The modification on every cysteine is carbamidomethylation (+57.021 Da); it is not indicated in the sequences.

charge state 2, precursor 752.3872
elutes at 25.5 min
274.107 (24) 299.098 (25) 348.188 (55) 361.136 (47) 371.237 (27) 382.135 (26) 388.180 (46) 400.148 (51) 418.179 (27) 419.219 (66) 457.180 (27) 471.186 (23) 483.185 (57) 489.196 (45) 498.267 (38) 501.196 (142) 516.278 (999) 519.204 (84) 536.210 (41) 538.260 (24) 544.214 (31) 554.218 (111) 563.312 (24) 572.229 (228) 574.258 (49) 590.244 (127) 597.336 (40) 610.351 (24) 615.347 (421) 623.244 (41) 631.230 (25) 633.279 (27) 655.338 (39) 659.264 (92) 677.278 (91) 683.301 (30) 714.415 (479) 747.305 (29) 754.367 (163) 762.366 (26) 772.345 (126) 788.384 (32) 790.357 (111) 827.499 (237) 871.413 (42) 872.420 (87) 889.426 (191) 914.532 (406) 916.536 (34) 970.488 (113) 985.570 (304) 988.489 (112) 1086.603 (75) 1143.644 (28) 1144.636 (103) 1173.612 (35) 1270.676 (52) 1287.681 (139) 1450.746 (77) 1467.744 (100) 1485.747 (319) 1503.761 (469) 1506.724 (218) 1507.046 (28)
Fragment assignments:
m/z 348.188: y(4)
m/z 516.278: y(6) +PA
m/z 615.347: y(7) +V
m/z 714.415: y(8) +V
m/z 827.499: y(9) +L
m/z 914.532: y(10) +S
m/z 985.570: y(11) +A
m/z 1143.644: y(13) +GT
m/z 1287.681: y(15) +GS
m/z 274.107: b(3) +TDG
m/z 361.136: b(4) +S
m/z 519.204: b(6) +GT
m/z 590.244: b(7) +A
m/z 677.278: b(8) +S
m/z 790.357: b(9) +L
m/z 889.426: b(10) +V
m/z 988.489: b(11) +V
m/z 498.267: y(6)-18
m/z 597.336: y(7)-18
m/z 563.312: y(13)-18^2+
m/z 1270.676: y(15)-17
m/z 400.148: b(5)-18
m/z 501.196: b(6)-18
m/z 572.229: b(7)-18
m/z 659.264: b(8)-18
m/z 772.345: b(9)-18
m/z 871.413: b(10)-18
m/z 970.488: b(11)-18
m/z 762.366: a(9)
m/z 1503.761: precursor
Peptide: TDGSGTASLVVPAGGSK
Probability: 99%
Mods: none
Elemental formula: C62H106N18O25
Calculated mass: 1502.7577 Da
Matched intensity: 72%
Bond coverage: 10 of 16
Taxon: Flavobacterium johnsoniae
Measured neutral mass: 1502.760 Da
Order not shown by the fragments: T1-D2, G5-T6, P12-A13, G14-K17

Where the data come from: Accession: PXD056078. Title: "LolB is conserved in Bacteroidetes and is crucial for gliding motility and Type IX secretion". Species: Flavobacterium johnsoniae. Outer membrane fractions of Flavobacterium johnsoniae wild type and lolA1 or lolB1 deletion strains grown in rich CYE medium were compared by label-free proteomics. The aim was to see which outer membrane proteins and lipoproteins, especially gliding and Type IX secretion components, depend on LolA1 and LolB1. Digestion: trypsin. Acquired on timsTOF Pro.